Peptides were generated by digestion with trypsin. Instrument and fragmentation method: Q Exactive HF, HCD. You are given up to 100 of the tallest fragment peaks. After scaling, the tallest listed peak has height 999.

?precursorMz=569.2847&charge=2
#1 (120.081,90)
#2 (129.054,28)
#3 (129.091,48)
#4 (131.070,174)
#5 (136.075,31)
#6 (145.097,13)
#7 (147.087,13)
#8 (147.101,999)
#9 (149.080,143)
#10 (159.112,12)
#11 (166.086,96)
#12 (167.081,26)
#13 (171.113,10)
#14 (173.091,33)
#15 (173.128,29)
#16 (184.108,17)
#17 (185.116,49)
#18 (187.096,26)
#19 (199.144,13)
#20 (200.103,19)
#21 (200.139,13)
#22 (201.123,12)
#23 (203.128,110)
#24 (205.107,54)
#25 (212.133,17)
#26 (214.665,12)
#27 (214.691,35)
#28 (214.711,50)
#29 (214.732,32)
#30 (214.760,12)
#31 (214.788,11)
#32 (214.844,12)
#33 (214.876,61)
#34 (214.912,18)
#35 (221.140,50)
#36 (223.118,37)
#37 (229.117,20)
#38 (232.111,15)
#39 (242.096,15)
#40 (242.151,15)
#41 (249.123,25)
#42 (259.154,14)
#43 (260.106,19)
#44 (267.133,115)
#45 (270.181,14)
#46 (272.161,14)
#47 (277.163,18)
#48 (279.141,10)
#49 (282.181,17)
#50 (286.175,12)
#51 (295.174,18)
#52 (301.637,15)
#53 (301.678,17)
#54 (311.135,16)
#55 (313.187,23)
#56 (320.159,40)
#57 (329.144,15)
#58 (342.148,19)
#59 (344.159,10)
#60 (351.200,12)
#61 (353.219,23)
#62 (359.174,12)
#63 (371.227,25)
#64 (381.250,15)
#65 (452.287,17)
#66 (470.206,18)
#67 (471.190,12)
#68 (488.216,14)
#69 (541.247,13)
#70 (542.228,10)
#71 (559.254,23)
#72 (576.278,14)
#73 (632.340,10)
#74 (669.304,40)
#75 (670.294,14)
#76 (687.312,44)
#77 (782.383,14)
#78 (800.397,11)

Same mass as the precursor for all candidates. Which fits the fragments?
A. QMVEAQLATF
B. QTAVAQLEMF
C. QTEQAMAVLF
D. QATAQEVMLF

A, namely QMVEAQLATF. Compare the matched b and y ions: 8 for A, 1 for B, 1 for C and 2 for D.

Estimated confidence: 0.99
Fragment ions:
* 120.081 = imm F
* 166.086 = y1+
* 232.111 = a2+
* 242.096 = b2-H2O+
* 249.123 = y2-H2O+
* 260.106 = b2+
* 267.133 = y2+
* 286.175 = int. LAT
* 311.135 = int. EAQ-H2O
* 313.187 = int. AQL
* 320.159 = y3-H2O+
* 329.144 = int. EAQ
* 342.148 = b3-NH3+
* 359.174 = b3+
* 470.206 = b4-H2O+
* 471.190 = b4-NH3+
* 488.216 = b4+
* 541.247 = b5-H2O+
* 542.228 = b5-NH3+
* 559.254 = b5+
* 632.340 = y6-H2O+
* 669.304 = b6-H2O+
* 687.312 = b6+
* 782.383 = b7-H2O+
* 800.397 = b7+